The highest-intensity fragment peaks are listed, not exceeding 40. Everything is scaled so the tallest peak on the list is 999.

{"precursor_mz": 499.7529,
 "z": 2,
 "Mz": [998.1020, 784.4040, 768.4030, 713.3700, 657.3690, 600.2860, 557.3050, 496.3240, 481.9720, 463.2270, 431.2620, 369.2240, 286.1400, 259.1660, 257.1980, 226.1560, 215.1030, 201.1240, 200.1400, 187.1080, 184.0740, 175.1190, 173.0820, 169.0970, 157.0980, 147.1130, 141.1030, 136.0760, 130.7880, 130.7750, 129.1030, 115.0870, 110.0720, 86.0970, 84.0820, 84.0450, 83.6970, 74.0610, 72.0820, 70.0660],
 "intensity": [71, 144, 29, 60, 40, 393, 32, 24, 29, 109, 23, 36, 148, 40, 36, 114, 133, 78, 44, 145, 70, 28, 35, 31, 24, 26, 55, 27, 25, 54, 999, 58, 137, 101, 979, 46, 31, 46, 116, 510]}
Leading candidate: DVAIHSNSR
Estimated confidence: 0.99
Not ruled out: none
Modifications: none; Molecular formula: C40H67N15O15; Precursor mass error: -2.9 ppm; Matched intensity: 30%; Backbone bonds with an ion: 5 of 8; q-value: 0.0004; Protein: BCAS3 microtubule associated cell migration factor (BCAS3, Q9H6U6); Species: Homo sapiens; Neutral mass: 997.491 Da; Order not fixed by the main ion series: D1-V2, S6-S8
Peak annotations: 175.1190 [y1 +R] | 463.2270 [y4 +SNS] | 600.2860 [y5 +H] | 713.3700 [y6 +I] | 784.4040 [y7 +A] | 215.1030 [b2 +DV] | 286.1400 [b3 +A] | 187.1080 [a2] | 72.0820 [Imm-V] | 86.0970 [Imm-L/I] | 110.0720 [Imm-H]

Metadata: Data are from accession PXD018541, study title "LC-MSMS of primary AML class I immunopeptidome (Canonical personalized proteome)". The material is from Homo sapiens. Conditions of this sample: material: leukemic blasts; clinical group: acute myeloid leukemia; extract: MHC class I peptides. The workflow contained no protease digestion step. Instrument used: Q Exactive HF.